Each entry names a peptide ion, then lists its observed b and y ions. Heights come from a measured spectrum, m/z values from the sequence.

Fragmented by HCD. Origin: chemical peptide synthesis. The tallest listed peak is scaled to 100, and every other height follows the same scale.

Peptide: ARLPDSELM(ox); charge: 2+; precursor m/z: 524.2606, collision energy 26
166.05(100%) "y1"
228.15(4%) "b2"
279.14(35%) "y2"
341.23(7%) "b3"
385.20(4%) "b7²⁺"
441.74(4%) "b8²⁺"
495.21(1%) "y4"
553.31(8%) "b5"
640.34(5%) "b6"
707.29(3%) "y6"
769.38(42%) "b7"
820.38(2%) "y7"
882.47(49%) "b8"

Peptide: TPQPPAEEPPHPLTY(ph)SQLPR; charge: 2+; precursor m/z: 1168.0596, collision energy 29
175.12(1%) "y1"
272.17(11%) "y2"
327.17(1%) "b3"
424.22(2%) "b4"
592.31(2%) "b6"
600.35(2%) "y5"
721.35(5%) "b7"
743.37(12%) "y12²⁺"
850.39(23%) "b8"
907.93(2%) "y15²⁺"
947.45(2%) "b9"
1004.98(100%) "y17²⁺"
1069.01(5%) "y18²⁺"
1154.56(19%) "y9"
1181.56(11%) "b11"
1291.62(2%) "y10"
1388.67(3%) "y11"
1485.72(35%) "y12"
1911.90(2%) "y16"

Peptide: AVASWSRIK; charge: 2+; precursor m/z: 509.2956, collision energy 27
147.11(7%) "y1"
171.11(54%) "b2"
242.15(17%) "b3"
260.20(3%) "y2"
329.18(8%) "b4"
345.21(3%) "y5²⁺"
379.70(4%) "b7²⁺"
388.72(17%) "y6²⁺"
416.30(3%) "y3"
424.24(77%) "y7²⁺"
473.78(19%) "y8²⁺"
503.33(21%) "y4"
689.41(28%) "y5"
758.39(7%) "b7"
776.44(49%) "y6"
847.48(100%) "y7"
871.48(7%) "b8"

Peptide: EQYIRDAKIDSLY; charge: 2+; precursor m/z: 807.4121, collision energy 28
182.08(16%) "y1"
258.11(59%) "b2"
295.17(27%) "y2"
382.20(7%) "y3"
421.17(20%) "b3"
497.22(9%) "y4"
502.76(11%) "b8²⁺"
534.26(5%) "b4"
559.30(39%) "b9²⁺"
610.31(11%) "y5"
616.82(88%) "b10²⁺"
660.33(59%) "b11²⁺"
678.86(12%) "y11²⁺"
690.36(20%) "b5"
716.88(100%) "b12²⁺"
738.40(7%) "y6"
742.89(52%) "y12²⁺"
805.38(36%) "b6"
809.44(16%) "y7"
876.42(48%) "b7"
1004.52(62%) "b8"
1080.57(5%) "y9"
1117.60(50%) "b9"
1193.65(7%) "y10"
1232.63(36%) "b10"
1356.72(12%) "y11"